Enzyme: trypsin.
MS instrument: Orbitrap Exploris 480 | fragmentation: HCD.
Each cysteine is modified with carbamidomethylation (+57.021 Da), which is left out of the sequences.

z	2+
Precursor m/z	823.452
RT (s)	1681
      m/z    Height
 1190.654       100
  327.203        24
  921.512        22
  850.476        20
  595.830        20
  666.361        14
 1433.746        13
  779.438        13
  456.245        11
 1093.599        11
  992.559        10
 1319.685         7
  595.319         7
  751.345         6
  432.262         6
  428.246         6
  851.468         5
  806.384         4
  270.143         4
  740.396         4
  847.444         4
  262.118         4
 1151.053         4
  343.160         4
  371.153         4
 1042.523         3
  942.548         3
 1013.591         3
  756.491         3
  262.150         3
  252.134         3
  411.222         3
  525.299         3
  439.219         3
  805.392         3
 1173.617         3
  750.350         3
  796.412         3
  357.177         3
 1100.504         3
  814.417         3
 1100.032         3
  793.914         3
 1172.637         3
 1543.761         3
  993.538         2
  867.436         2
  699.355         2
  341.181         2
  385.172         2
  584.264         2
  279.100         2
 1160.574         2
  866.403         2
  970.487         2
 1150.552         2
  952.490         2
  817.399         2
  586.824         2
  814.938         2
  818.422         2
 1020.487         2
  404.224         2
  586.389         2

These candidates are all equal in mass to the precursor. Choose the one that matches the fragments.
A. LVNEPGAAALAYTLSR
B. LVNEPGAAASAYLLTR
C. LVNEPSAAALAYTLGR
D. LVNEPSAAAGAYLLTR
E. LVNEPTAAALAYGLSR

LVNEPTAAALAYGLSR, labeled E. b and y ions matched to peaks: 8 for A, 7 for B, 7 for C, 7 for D and 16 for E.

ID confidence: near certain
Fragment ions: 252.134 is int(PTA-H2O) | 262.150 is y2 | 270.143 is int(PTA) | 327.203 is b3 | 341.181 is int(PTAA) | 343.160 is int(VNE) | 432.262 is y4 | 439.219 is b4-NH3 | 456.245 is b4 | 525.299 is int(PTAAAL) | 586.824 is y12-H2O++ | 595.319 is y5 | 595.830 is y12++ | 666.361 is y6 | 779.438 is y7 | 796.412 is b8 | 814.938 is parent-NH3++ | 850.476 is y8 | 921.512 is y9 | 992.559 is y10 | 1093.599 is y11 | 1172.637 is y12-H2O | 1173.617 is y12-NH3 | 1190.654 is y12 | 1319.685 is y13 | 1433.746 is y14